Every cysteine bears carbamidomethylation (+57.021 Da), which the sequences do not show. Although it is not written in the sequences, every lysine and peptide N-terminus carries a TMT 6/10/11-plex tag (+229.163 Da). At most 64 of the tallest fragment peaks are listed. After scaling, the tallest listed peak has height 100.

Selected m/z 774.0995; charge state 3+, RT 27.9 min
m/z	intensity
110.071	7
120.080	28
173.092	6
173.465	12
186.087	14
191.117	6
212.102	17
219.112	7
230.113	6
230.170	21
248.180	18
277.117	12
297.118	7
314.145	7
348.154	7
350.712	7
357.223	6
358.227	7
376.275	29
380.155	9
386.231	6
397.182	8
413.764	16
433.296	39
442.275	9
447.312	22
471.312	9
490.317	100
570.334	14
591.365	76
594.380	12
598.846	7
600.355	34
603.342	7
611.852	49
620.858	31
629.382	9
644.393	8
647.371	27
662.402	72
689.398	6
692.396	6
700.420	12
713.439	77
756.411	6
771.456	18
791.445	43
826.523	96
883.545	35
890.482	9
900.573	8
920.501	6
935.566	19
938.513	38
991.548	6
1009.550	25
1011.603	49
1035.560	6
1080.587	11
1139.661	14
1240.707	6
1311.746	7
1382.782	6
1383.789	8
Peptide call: QIELLGQQTAAFEATGGK
Estimated probability: 0.99
Molecular formula: C97[13C]8H172N24[15N]2O32; Calculated monoisotopic mass: 2319.2840 Da; Mass error: -3.2 ppm; Share of listed intensity explained: 71%; Cleavages seen: 17 of 17; Precursor neutral mass: 2319.277 Da
What each peak is: immonium F = 120.080 | internal TA = 173.092 | internal GQ = 186.087 | internal AF-CO = 191.117 | internal QT-H2O = 212.102 | internal AF = 219.112 | internal QT = 230.113 | tag ion = 230.170 | internal FE = 277.117 | internal GQQ = 314.145 | internal AFE = 348.154 | b1 = 358.227 | y1 = 376.275 | y2 = 433.296 | b2 = 471.312 | y3 = 490.317 | y4 = 591.365 | b3 = 600.355 | y5-H2O = 644.393 | y5 = 662.402 | b4 = 713.439 | y6 = 791.445 | b5 = 826.523 | b6 = 883.545 | y7-H2O = 920.501 | y7 = 938.513 | y8-H2O = 991.548 | y8 = 1009.550 | b7 = 1011.603 | y9 = 1080.587 | b8 = 1139.661 | b9 = 1240.707 | b10 = 1311.746 | b11 = 1382.782 | b11 isotope = 1383.789

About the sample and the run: This sample is of Thermochaetoides thermophila origin. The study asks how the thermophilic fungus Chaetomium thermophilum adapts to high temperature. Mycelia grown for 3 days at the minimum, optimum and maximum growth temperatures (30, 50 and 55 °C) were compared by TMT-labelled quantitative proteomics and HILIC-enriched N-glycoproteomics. Conditions of this sample: strain: CGMCC 3.17990; material: mycelium; medium: CCM medium; time: 3 days growth; temperature: 30, 50 and 55 °C mixed in one TMT set; fraction: 6. The protein sample was treated with trypsin for digestion. The fragmentation method was HCD, and the measurements were made on Q Exactive Plus.